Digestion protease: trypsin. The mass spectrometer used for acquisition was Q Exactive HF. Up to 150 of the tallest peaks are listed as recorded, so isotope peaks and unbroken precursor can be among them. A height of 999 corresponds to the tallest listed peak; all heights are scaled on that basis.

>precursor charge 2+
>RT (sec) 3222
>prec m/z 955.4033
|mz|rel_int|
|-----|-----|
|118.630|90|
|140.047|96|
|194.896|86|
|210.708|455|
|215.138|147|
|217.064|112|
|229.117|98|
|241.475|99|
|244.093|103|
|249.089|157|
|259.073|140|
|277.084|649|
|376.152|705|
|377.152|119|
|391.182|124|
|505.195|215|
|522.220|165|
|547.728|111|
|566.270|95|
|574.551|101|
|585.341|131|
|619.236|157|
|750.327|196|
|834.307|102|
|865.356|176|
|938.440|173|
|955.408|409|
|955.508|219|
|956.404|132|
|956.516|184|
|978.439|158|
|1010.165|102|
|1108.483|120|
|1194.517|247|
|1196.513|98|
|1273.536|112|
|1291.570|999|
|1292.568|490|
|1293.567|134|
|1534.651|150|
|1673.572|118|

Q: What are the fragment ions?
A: int. EV = 229.117 | int. EN = 244.093 | a2 = 249.089 | b2-H2O = 259.073 | b2 = 277.084 | b3 = 376.152 | b3 iso1 = 377.152 | y3 = 391.182 | b4 = 505.195 | y4 = 522.220 | b5 = 619.236 | y6 = 750.327 | y7 = 865.356 | y8 = 978.439 | y10 = 1194.517 | y11 = 1291.570 | y11 iso1 = 1292.568 | y11 iso2 = 1293.567 | y13 = 1534.651

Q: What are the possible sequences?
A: M(+15.99)EVENPSELDDLMDEK [99%]

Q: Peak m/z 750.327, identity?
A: What appears at m/z 750.327 is y6, namely the last 6 residues (DLMDEK), charge 1+.